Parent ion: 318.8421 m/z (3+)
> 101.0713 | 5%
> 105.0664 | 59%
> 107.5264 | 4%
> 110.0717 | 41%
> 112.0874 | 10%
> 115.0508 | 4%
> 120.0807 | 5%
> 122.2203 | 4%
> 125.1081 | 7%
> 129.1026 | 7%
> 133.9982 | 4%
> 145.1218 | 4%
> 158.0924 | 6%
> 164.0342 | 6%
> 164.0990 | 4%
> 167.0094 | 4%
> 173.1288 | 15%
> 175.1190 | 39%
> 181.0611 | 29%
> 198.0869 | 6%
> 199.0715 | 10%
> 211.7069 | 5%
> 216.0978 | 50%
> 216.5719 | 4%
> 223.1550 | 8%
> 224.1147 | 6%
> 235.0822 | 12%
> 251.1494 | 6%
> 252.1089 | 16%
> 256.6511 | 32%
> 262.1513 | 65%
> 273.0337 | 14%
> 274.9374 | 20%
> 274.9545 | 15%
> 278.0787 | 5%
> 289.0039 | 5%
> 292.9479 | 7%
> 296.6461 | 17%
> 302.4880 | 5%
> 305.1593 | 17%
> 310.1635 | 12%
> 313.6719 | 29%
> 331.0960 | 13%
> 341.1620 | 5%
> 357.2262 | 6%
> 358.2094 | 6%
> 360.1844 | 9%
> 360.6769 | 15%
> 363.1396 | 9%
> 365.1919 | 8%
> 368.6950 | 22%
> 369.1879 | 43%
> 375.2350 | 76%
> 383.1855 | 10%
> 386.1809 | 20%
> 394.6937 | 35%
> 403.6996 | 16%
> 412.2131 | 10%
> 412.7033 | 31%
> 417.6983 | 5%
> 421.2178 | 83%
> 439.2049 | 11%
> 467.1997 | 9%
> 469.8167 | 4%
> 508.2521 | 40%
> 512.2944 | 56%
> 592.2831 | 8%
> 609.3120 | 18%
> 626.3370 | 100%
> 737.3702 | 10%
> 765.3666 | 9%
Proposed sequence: LSQNHISR - very strong, 99%
PTMs: none; Monoisotopic mass: 953.5043 Da; Precursor mass error: +0.2 ppm; Cleavages seen: 6 of 7; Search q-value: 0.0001
Assigned peaks:
175.1190 y1
262.1513 y2
375.2350 y3
512.2944 y4
256.6511 y4++
626.3370 y5
313.6719 y5++
421.2178 y7++
158.0924 y1-NH3
357.2262 y3-H2O
358.2094 y3-NH3
609.3120 y5-NH3
305.1593 y5-NH3++
737.3702 y6-NH3
368.6950 y6-H2O++
369.1879 y6-NH3++
412.2131 y7-H2O++
412.7033 y7-NH3++
173.1288 a2
198.0869 int(SQ-H2O)
216.0978 int(SQ)
223.1550 int(HI-CO)
224.1147 int(NH-CO)
251.1494 int(HI)
252.1089 int(NH)
365.1919 int(NHI)
467.1997 int(SQNH)
101.0713 Imm-Q
110.0717 Imm-H
112.0874 Imm-R-NH3

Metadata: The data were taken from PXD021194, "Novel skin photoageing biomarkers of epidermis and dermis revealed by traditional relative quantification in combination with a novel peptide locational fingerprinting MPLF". Material from Homo sapiens was analysed. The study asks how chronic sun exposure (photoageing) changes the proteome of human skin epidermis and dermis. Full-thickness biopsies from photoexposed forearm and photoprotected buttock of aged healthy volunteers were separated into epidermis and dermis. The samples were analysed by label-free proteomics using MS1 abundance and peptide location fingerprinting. The digesting enzyme was trypsin. Measurements were performed with Q Exactive as the instrument.